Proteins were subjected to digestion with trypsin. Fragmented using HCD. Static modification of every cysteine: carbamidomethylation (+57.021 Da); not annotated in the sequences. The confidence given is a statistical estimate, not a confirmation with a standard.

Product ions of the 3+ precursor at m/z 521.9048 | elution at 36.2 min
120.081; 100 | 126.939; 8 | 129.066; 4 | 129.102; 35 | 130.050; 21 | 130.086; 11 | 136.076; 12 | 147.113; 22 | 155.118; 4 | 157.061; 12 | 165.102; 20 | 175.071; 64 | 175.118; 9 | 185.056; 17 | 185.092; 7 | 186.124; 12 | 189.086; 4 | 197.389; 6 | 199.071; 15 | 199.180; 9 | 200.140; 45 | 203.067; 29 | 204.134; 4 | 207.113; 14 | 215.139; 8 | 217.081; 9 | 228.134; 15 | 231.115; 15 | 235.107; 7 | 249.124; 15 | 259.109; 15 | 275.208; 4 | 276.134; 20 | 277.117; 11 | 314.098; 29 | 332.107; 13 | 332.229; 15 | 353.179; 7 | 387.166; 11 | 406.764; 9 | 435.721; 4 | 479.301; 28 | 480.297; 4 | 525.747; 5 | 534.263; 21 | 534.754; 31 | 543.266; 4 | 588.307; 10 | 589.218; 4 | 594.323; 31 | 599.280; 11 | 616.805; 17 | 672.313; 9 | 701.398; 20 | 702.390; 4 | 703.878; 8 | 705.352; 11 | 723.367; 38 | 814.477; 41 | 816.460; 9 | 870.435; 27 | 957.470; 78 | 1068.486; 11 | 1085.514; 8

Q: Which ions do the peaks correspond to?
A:
- 147.11: y1+
- 275.21: y2+
- 332.23: y3+
- 479.30: y4+
- 594.32: y5+
- 723.37: y6+
- 870.44: y7+
- 435.72: y7++
- 957.47: y8+
- 1085.51: y9+
- 543.27: y9++
- 616.81: y10++
- 203.07: b2+
- 332.11: b3+
- 129.10: y1-H2O+
- 130.09: y1-NH3+
- 705.35: y6-H2O+
- 353.18: y6-H2O++
- 1068.49: y9-NH3+
- 534.26: y9-H2O++
- 534.75: y9-NH3++
- 672.31: y11-H2O++
- 185.06: b2-H2O+
- 314.10: b3-H2O+
- 589.22: b5-H2O+
- 175.07: a2+
- 186.12: int(GK)
- 189.09: int(SE-CO)
- 199.07: int(SE-H2O)
- 207.11: int(SF-CO)
- 217.08: int(SE)
- 235.11: int(SF)
- 249.12: int(EF-CO)
- 259.11: int(EF-H2O)
- 276.13: int(FQ)
- 277.12: int(EF)
- 120.08: imm(F)

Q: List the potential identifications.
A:
1. DSEFQSFEDFGKK | secure, 99%

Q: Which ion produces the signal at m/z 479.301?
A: That peak, m/z 479.301, is y4+: the last 4 residues (FGKK), charge 1+.

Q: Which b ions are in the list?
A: b2 and b3.

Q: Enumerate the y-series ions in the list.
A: y1, y2, y3, y4, y5, y6, y7, y8, y9 and y10.

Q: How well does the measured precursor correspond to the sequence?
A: m/z calculated: 521.9036. Resulting error: +2.3 ppm.